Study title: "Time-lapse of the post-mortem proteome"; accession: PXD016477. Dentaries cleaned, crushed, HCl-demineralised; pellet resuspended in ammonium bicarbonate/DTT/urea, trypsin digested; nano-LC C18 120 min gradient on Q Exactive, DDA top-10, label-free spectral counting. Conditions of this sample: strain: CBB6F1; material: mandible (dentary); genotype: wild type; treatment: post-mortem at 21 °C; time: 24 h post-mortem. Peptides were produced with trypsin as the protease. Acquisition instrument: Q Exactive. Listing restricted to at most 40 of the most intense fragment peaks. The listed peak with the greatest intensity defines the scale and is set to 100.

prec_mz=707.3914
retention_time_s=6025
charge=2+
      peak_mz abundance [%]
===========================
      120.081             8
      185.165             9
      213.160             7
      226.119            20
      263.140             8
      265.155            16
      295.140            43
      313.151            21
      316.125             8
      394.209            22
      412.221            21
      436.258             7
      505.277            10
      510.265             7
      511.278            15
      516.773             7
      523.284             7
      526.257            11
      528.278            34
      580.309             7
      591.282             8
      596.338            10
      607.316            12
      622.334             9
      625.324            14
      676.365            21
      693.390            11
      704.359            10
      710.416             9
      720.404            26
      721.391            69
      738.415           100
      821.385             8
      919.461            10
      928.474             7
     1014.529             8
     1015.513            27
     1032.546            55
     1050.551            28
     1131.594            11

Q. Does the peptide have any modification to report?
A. Modifications to report: none.

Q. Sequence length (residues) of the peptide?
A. 13 residues long.

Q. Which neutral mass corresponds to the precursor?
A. The value is 1412.768 Da, the product of (m/z − 1.00728) and 2.

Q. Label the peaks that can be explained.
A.
265.16 → y2 +VF
676.37 → y6
213.16 → b2 +LV
528.28 → b5 +NNS
738.42 → b7 +PL
1050.55 → b10 +PQS
510.27 → b5-H2O
607.32 → b6-H2O
720.40 → b7-H2O
721.39 → b7-NH3
1032.55 → b10-H2O
185.17 → a2
710.42 → a7
226.12 → int(PQ)
295.14 → int(PQS-H2O)
313.15 → int(PQS)
316.13 → int(NNS)
412.22 → int(NSPL)
436.26 → int(PLPQ)
523.28 → int(PLPQS)
120.08 → imm(F)

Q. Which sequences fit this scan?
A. LVNNSPLPQSVVF 0.99